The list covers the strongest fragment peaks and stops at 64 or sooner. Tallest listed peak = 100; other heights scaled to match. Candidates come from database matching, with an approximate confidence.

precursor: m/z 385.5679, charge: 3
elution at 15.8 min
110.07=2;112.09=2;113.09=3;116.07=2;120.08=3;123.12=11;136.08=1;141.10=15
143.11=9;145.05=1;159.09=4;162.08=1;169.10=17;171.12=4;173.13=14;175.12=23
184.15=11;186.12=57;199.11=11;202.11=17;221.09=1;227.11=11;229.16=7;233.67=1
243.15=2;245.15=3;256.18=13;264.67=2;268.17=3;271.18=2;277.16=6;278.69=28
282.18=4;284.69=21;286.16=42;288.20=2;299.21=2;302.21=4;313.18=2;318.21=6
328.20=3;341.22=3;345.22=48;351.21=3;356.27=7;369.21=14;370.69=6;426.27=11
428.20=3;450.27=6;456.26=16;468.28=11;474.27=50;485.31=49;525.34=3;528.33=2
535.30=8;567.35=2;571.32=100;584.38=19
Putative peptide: [Carbamidomethyl]-SLKVVPEGIR, probability 50% / SLK[Carbamidomethyl]VVPEGIR, probability 25%
Same sequence; the site is what is uncertain.
Observed mass: 1153.682 Da
Fragment ions (best match):
112.09 → imm. R-NH3
175.12 → y1
271.18 → y2-NH3
277.16 → y5-H2O 2+
286.16 → y5 2+
288.20 → y2
328.20 → y3-NH3
341.22 → b6 2+
345.22 → y3
369.21 → b3-NH3
456.26 → y4-H2O
468.28 → b4-NH3
474.27 → y4
485.31 → b4
567.35 → b5-NH3
571.32 → y5
584.38 → b5

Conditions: Sample: Homo sapiens. The study tests whether human amniotic fluid glycoproteins bind the macrophage galactose-type C-type lectin (MGL, CLEC10A), a possible immunoregulatory route during pregnancy. Amniotic fluid proteins were isolated by MGL pull-down and by the GalNAc-binding lectins WFL and VVL, and identified by LC-MS/MS. MGL-isolated proteins were also separated by gel into fractions. Experimental condition: material: amniotic fluid. Digestion was done with trypsin. Tandem mass spectra were obtained on Orbitrap Exploris 480.